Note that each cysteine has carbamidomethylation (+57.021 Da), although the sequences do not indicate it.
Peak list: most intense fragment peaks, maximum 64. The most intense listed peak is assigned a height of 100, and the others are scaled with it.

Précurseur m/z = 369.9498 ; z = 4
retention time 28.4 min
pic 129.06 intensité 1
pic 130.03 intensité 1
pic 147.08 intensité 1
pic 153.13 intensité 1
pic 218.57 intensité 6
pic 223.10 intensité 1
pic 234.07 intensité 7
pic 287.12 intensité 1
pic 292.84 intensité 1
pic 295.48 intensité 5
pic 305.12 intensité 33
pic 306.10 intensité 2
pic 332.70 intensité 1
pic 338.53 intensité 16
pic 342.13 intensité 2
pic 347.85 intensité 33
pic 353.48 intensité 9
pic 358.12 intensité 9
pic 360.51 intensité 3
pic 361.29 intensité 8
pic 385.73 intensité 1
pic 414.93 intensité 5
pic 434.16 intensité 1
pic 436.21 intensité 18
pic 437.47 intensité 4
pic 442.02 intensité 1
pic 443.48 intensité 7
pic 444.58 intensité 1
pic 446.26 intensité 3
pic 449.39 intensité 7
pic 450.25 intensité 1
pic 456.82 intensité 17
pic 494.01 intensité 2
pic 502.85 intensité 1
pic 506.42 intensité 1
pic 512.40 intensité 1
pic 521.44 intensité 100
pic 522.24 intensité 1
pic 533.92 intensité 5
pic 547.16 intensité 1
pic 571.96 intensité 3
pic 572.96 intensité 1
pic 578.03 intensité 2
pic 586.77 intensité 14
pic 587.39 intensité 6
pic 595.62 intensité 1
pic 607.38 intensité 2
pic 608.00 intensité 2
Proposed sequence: MRGQIRGLEMASK, 99%
Intensity explained: 63%; Bonds covered: 6 of 12; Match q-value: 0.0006; Protein's organism: Bacillus subtilis; Precursor neutral mass: 1475.770 Da
Fragment assignments: 218.57 is y4^2, 234.07 is y2, 305.12 is y3, 347.85 is b9^3, 436.21 is y4, 446.26 is y8^2, 449.39 is y12^3, 456.82 is b8^2, 521.44 is b9^2

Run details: This one is from Bacillus subtilis subsp. subtilis str. 168. Sample details: strain: 168 trp+; material: cells; extract: Lys-C digest; method: LTQ Orbitrap Elite, CID. Fragmentation by CID. Fragments were measured at unit resolution, so match them within 0.5 m/z.